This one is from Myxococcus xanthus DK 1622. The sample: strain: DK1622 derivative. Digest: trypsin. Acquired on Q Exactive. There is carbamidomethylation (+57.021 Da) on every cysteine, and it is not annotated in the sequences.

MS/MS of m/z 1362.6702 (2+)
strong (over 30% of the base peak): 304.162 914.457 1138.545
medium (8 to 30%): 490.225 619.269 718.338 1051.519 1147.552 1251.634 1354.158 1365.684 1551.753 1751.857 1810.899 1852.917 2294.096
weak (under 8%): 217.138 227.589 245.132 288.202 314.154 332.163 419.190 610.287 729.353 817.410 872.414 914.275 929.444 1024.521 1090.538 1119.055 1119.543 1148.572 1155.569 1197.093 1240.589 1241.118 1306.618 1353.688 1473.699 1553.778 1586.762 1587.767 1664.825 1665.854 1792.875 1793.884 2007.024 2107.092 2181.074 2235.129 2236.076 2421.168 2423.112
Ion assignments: a2 at 217.138, b2 at 245.132, y2 at 304.162, b3-H2O at 314.154, b3 at 332.163, y3 at 419.190, y4 at 490.225, y5 at 619.269, y6 at 718.338, y7 at 817.410, b9 at 872.414, y8 at 914.457, y9 at 1051.519, y19++ at 1090.538, y20++ at 1119.055, y10 at 1138.545, y21++ at 1147.552, b12-H2O at 1155.569, y22++ at 1197.093, y23++ at 1240.589, y11 at 1251.634, parent-H2O++ at 1353.688, parent-NH3++ at 1354.158, y12 at 1365.684, b14 at 1473.699, y13 at 1551.753, b15 at 1586.762, b15 isotope at 1587.767, y14 at 1664.825, y15 at 1751.857, b17-H2O at 1792.875, b17-NH3 at 1793.884, b17 at 1810.899, y16 at 1852.917, b19 at 2007.024, b21 at 2235.129, y21 at 2294.096, b23 at 2421.168
Shortlist:
1) LMSVGGPTETSLWNISHPVVEADER (confident, 99%)
PTMs: none
Chemical formula: C118H186N32O40S
Monoisotopic mass: 2723.3225 Da
Error: +1.2 ppm
Backbone bonds with an ion: 20 of 24
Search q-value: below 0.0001
Source protein: Non-ribosomal peptide synthase/polyketide synthase (MXAN_4299, Q1D4E9)
Stretches of unproven order: L1-M2, P7-E9, E24-R25